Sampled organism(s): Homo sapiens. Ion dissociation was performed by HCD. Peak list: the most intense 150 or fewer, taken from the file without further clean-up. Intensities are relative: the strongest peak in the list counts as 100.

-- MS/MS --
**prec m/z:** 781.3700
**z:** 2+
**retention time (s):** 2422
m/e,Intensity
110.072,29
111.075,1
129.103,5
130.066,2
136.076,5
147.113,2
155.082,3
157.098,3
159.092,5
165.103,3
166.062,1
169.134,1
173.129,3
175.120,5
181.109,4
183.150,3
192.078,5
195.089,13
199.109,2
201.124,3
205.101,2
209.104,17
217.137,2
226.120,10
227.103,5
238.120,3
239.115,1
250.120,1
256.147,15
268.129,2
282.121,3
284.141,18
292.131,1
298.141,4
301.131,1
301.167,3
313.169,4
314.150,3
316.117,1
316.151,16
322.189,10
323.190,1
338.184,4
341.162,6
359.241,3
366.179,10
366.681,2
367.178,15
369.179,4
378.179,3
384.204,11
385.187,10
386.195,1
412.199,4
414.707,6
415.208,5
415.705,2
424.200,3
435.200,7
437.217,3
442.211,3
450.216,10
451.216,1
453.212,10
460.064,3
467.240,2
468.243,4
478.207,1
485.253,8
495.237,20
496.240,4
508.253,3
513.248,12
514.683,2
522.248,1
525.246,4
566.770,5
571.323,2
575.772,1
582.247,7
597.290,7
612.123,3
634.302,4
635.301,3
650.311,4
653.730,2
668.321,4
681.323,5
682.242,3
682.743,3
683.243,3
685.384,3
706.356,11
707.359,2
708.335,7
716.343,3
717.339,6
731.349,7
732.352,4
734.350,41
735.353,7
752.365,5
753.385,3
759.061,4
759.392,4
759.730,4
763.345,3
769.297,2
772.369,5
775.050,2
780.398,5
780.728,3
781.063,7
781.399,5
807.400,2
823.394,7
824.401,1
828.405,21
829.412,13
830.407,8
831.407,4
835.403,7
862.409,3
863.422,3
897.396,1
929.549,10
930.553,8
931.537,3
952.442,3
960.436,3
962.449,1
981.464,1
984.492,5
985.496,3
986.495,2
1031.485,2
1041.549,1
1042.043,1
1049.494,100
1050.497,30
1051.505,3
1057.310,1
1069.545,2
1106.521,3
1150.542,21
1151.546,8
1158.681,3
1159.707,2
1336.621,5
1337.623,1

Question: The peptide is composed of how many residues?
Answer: Number of residues: 15.

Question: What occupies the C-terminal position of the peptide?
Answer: It is alanine (A).

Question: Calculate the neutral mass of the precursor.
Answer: First m/z − 1.00728, then × 2: 1560.725 Da.

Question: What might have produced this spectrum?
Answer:
  AGPWTPEAAVEHPEA | 0.99

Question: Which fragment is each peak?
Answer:
Imm-H	110.072
Imm-H M+1	111.075
internal GP	155.082
Imm-W	159.092
internal TP	199.109
b3	226.120
internal PE	227.103
internal PW-CO	256.147
internal PW	284.141
y3-H2O	298.141
y3	316.151
internal GPW	341.162
internal VEH	366.179
internal PWT-H2O	367.178
internal PEAA	369.179
a4	384.204
internal PWT	385.187
b4	412.199
y4-H2O	435.200
internal AVEH	437.217
internal GPWT	442.211
y4	453.212
internal PEAAV	468.243
a5	485.253
b5-H2O	495.237
b5-H2O M+1	496.240
b5	513.248
y10 2+	525.246
y11-H2O 2+	566.770
y11 2+	575.772
internal PEAAVE	597.290
y6	681.323
y13-H2O 2+	708.335
y13 2+	717.339
y7-H2O	734.350
y7-H2O M+1	735.353
y7	752.365
precursor-H2O 2+	772.369
y8	823.394
y8 M+1	824.401
y9	952.442
y10-H2O	1031.485
y10	1049.494
y10 M+1	1050.497
y10 M+2	1051.505
y11	1150.542
y11 M+1	1151.546
y12	1336.621
y12 M+1	1337.623